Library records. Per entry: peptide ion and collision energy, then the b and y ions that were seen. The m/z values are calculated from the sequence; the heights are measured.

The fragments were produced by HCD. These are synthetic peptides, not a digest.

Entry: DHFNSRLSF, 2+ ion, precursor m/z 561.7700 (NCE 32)
166.0863 9.0 = y1, 253.0931 93.0 = b2, 253.1183 4.0 = y2, 379.1725 6.0 = b6 2+, 400.1616 15.0 = b3, 435.7145 5.0 = b7 2+, 479.2305 10.0 = b8 2+, 504.2565 26.0 = y8 2+
514.2045 2.0 = b4, 522.3035 1.0 = y4, 609.3355 11.0 = y5, 723.3784 54.0 = y6, 757.3376 1.0 = b6, 870.4468 100.0 = y7, 957.4537 1.0 = b8

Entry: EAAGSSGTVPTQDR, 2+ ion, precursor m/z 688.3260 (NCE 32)
175.1190 11.0 = y1, 201.0870 13.0 = b2, 272.1241 4.0 = b3, 290.1459 3.0 = y2, 329.1456 2.0 = b4, 416.1776 3.0 = b5, 418.2045 3.0 = y3, 519.2521 3.0 = y4
616.3049 100.0 = y5, 715.3734 16.0 = y6, 816.4210 12.0 = y7, 873.4424 31.0 = y8, 960.4745 31.0 = y9, 1047.5065 15.0 = y10, 1086.5062 3.0 = b12, 1104.5280 22.0 = y11
1175.5651 8.0 = y12

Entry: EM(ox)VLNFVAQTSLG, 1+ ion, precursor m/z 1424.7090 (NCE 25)
376.1537 18.0 = b3, 489.2378 12.0 = b4, 576.2988 13.0 = y6, 603.2807 13.0 = b5, 675.3672 11.0 = y7, 750.3491 86.0 = b6, 822.4356 16.0 = y8, 849.4175 100.0 = b7
920.4546 64.0 = b8, 936.4785 10.0 = y9, 1048.5132 57.0 = b9, 1149.5609 58.0 = b10, 1236.5929 20.0 = b11, 1349.6770 17.0 = b12

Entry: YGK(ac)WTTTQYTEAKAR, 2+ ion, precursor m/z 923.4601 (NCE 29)
175.1190 6.0 = y1, 221.0921 1.0 = b2, 246.1561 11.0 = y2, 374.2510 5.0 = y3, 391.1976 100.0 = b3, 445.2881 15.0 = y4, 574.3307 8.0 = y5, 577.2769 16.0 = b4
635.3253 4.0 = y11 2+, 675.3784 16.0 = y6, 678.3246 7.0 = b5, 728.3650 12.0 = y12 2+, 779.3723 2.0 = b6, 813.4177 17.0 = y13 2+, 838.4418 29.0 = y7, 841.9285 12.0 = y14 2+
966.5003 27.0 = y8, 1067.5480 41.0 = y9, 1168.5957 53.0 = y10, 1269.6433 87.0 = y11, 1455.7227 53.0 = y12

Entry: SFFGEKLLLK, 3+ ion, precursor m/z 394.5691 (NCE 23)
147.1128 7.0 = y1, 187.1441 3.0 = y3 2+, 235.1077 9.0 = b2, 260.1969 3.0 = y2, 373.2809 2.0 = y3, 400.7657 17.0 = y7 2+, 474.2999 100.0 = y8 2+, 486.3650 3.0 = y4
547.8340 16.0 = y9 2+, 614.4600 2.0 = y5, 743.5026 2.0 = y6, 800.5240 8.0 = y7

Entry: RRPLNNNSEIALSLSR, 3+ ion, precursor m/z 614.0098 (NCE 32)
157.1084 7.0 = b2 2+, 175.1190 45.0 = y1, 262.1510 6.0 = y2, 313.2095 6.0 = b2, 319.1983 7.0 = b5 2+, 375.2350 9.0 = y3, 376.2197 13.0 = b6 2+, 433.2412 20.0 = b7 2+
462.2671 43.0 = y4, 476.7572 14.0 = b8 2+, 541.2785 82.0 = b9 2+, 575.3511 46.0 = y5, 597.8206 27.0 = b10 2+, 633.3391 46.0 = b11 2+, 646.3882 100.0 = y6, 689.8811 31.0 = b12 2+
733.3972 41.0 = b13 2+, 759.4723 58.0 = y7, 764.4099 9.0 = y14 2+, 789.9391 15.0 = b14 2+, 833.4552 24.0 = b15 2+, 842.4604 25.0 = y15 2+, 888.5149 28.0 = y8, 975.5469 34.0 = y9
1089.5898 7.0 = y10, 1203.6328 6.0 = y11, 1317.6757 5.0 = y12

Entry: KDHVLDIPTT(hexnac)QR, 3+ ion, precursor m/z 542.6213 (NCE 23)
175.1190 2.0 = y1, 244.1292 2.0 = b2, 297.1739 5.0 = b5 2+, 303.1775 2.0 = y2, 354.6874 30.0 = b6 2+, 381.1881 9.0 = b3, 403.2061 68.0 = y5 2+, 411.2294 94.0 = b7 2+
459.7482 18.0 = y6 2+, 480.2565 24.0 = b4, 593.3406 15.0 = b5, 607.3046 3.0 = y3, 708.3522 84.0 = y4, 805.4050 100.0 = y5, 821.4516 79.0 = b7

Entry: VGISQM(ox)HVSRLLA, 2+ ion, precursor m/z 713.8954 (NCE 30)
157.0972 6.0 = b2, 472.3242 11.0 = y4, 478.2369 13.0 = b9 2+, 485.2718 8.0 = b5, 556.2875 78.0 = b10 2+, 559.3562 50.0 = y5, 579.3084 39.0 = y10 2+, 612.8295 100.0 = b11 2+
635.8505 13.0 = y11 2+, 658.4246 22.0 = y6, 664.3612 23.0 = y12 2+, 669.3715 79.0 = b12 2+, 769.3661 13.0 = b7, 795.4835 44.0 = y7, 868.4346 18.0 = b8, 942.5189 13.0 = y8
955.4666 11.0 = b9, 1070.5775 11.0 = y9, 1157.6095 17.0 = y10

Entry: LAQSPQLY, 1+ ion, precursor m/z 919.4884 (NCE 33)
182.0812 11.7 = y1, 185.1284 8.3 = b2, 295.1652 3.3 = y2, 313.1870 18.3 = b3, 400.2191 20.0 = b4, 423.2238 8.3 = y3, 497.2718 6.7 = b5, 520.2766 100.0 = y4
607.3086 23.3 = y5, 625.3304 13.3 = b6, 738.4145 6.7 = b7

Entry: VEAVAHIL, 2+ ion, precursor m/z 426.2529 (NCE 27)
132.1019 4.0 = y1, 229.1183 92.0 = b2, 245.1860 4.0 = y2, 276.6788 4.0 = y5 2+, 300.1554 18.0 = b3, 304.1635 6.0 = b6 2+, 382.2449 39.0 = y3, 399.2238 1.0 = b4
453.2820 35.0 = y4, 470.2609 1.0 = b5, 552.3504 19.0 = y5, 607.3198 8.0 = b6, 623.3875 100.0 = y6, 752.4301 45.0 = y7

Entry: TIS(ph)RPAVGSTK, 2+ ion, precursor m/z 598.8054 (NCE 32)
147.1128 100.0 = y1, 215.1390 10.0 = b2, 248.1605 51.0 = y2, 335.1925 14.0 = y3, 392.2140 39.0 = y4, 408.2403 15.0 = y8 2+, 491.2824 17.0 = y5, 659.3723 34.0 = y7
815.4734 10.0 = y8, 862.4183 8.0 = b8

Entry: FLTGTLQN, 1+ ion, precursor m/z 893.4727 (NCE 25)
261.1194 53.8 = y2, 261.1598 8.6 = b2, 362.2074 8.6 = b3, 374.2034 36.5 = y3, 419.2289 5.4 = b4, 475.2511 15.1 = y4, 520.2766 53.8 = b5, 532.2725 26.9 = y5
633.3203 100.0 = y6, 746.4043 5.4 = y7, 761.4192 76.4 = b7